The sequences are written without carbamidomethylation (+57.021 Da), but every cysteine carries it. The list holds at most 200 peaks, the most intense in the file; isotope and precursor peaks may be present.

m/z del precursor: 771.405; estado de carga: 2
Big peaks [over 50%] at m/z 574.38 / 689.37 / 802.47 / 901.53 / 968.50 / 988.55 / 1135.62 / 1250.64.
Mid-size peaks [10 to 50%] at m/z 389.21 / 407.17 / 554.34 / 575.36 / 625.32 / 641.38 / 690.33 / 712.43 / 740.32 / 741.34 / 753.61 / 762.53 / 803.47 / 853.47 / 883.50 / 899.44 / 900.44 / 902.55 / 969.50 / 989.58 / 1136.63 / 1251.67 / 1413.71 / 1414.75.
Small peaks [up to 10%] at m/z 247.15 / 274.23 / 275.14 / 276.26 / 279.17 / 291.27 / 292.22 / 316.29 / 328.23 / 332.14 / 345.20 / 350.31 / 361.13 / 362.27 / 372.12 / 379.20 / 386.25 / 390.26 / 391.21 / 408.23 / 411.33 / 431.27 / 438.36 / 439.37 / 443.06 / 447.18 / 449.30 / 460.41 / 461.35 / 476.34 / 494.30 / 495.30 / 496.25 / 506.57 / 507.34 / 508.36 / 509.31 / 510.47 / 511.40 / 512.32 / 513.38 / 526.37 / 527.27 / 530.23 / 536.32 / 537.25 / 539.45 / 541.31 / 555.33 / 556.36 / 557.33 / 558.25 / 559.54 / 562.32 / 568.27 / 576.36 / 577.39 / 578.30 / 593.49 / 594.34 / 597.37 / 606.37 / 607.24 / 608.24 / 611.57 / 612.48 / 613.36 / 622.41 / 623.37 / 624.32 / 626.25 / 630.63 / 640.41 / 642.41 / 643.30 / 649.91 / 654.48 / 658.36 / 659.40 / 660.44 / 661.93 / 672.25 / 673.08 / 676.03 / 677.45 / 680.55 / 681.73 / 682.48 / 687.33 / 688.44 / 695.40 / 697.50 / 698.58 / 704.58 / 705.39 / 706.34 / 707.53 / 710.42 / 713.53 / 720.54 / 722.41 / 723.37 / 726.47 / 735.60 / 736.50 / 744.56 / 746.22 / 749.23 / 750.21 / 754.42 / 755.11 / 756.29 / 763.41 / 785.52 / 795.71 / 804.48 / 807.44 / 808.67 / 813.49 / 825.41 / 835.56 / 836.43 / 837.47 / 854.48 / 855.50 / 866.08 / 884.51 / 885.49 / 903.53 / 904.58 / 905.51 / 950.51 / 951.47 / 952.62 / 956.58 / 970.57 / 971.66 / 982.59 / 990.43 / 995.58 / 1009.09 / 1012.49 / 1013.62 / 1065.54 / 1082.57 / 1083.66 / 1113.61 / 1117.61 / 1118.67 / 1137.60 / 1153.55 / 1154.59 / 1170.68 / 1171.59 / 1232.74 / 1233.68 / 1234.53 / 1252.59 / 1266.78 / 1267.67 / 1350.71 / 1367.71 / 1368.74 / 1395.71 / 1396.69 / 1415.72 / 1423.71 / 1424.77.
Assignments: b2-H2O = 274.23, y2 = 276.26, b2 = 292.22, a3 = 379.20, b3-H2O or y3 = 389.21, b3 = 407.17, b3 isotope = 408.23, y4 = 460.41, y4 isotope = 461.35, a4 = 526.37, b4-H2O = 536.32, b4-NH3 = 537.25, b4 = 554.34, b4 isotope = 555.33, y5-NH3 = 557.33, y5 = 574.38, y5 isotope = 575.36, a5 = 613.36, b5-H2O = 623.37, b5 = 641.38, b5 isotope = 642.41, y6 = 689.37, y6 isotope = 690.33, a6 = 712.43, b6-H2O = 722.41, b6 = 740.32, b6 isotope = 741.34, prec-H2O^2 = 762.53, y7 = 802.47, y7 isotope = 803.47, b7-NH3 = 836.43, b7-NH3 isotope = 837.47, b7 = 853.47, b7 isotope = 854.48, y8-H2O = 883.50, y8 = 901.53, y8 isotope = 902.55, b8-H2O = 950.51, b8-NH3 = 951.47, b8-NH3 isotope = 952.62, b8 = 968.50, b8 isotope = 969.50, y9 = 988.55, y9 isotope = 989.58, y10-H2O = 1117.61, y10 = 1135.62, y10 isotope = 1136.63, b10 = 1153.55, b10 isotope = 1154.59, y11-H2O = 1232.74, y11 = 1250.64, y11 isotope = 1251.67, b11 = 1266.78, b11 isotope = 1267.67, b12 = 1367.71, b12 isotope = 1368.74, y12-NH3 = 1396.69, y12 = 1413.71, y12 isotope = 1414.75
Possible sequences:
1. KYDFSVIDNALTR (confidence 0.99)
Modifications: none
Molecular formula: C69H108N18O22
Calculated monoisotopic mass: 1540.7886 Da
Share of listed intensity explained: 75%
Backbone bonds with an ion: 12 of 12
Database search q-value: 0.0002
Neutral mass: 1540.795 Da
Order taken from the database: none

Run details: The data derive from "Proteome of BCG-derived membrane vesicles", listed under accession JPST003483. Derived from Mycobacterium tuberculosis variant bovis BCG. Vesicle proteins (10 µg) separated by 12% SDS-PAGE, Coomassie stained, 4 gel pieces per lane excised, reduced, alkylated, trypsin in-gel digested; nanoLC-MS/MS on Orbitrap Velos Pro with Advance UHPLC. Sample conditions: strain: BCG; material: membrane vesicles; extract: SDS-PAGE in-gel tryptic digest. The peptides result from digestion with trypsin. The instrument in this experiment was LTQ Orbitrap Velos Pro. Low-resolution MS/MS; allow 0.5 m/z on fragment masses.